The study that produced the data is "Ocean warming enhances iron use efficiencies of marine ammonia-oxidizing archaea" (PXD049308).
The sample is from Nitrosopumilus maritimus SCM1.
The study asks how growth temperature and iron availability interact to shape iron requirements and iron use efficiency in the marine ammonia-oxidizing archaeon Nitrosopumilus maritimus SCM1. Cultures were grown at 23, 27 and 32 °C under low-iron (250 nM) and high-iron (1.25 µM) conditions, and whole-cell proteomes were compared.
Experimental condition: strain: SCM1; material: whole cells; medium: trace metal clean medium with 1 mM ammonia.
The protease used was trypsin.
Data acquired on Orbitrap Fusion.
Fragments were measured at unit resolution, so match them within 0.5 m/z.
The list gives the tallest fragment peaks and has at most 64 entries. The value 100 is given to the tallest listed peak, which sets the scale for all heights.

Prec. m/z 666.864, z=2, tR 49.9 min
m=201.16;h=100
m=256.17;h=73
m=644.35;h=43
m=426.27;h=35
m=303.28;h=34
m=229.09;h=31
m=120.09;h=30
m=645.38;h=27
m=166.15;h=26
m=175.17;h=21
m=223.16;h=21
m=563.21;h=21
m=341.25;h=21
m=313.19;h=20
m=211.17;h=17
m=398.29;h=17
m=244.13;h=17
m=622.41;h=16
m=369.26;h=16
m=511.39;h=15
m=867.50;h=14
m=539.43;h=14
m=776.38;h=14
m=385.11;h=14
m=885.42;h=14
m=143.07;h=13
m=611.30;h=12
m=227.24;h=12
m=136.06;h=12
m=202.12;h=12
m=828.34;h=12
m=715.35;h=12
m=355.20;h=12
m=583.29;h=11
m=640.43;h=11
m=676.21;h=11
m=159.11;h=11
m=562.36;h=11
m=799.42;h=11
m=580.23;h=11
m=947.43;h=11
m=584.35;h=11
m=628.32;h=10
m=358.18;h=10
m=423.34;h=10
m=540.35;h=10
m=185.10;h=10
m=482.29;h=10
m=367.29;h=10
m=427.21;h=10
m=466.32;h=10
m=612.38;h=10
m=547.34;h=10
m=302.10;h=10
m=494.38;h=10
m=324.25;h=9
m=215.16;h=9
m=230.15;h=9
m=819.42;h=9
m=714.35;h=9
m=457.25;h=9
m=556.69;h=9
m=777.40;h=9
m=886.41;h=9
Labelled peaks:
166.15,y1+
223.16,y2+
466.32,y4+
580.23,y5+
143.07,b2+
256.17,b3+
369.26,b4+
426.27,b5+
539.43,b6+
640.43,b7+
867.50,b9+
563.21,y5-NH3+
776.38,y7-H2O+
947.43,y9-NH3+
622.41,b7-H2O+
341.25,a4+
398.29,a5+
120.09,immonium F
427.21,b5+ isotope
Call: AALLGLTLNENGF - 99%
Calculated monoisotopic mass: 1331.7085 Da
Backbone bonds with an ion: 10 of 12
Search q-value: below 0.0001
From protein: Aspartate carbamoyltransferase catalytic subunit (pyrB, A9A2Q5)
Species: Nitrosopumilus maritimus
Neutral mass: 1331.713 Da
Residues the ladder does not order: E10-N11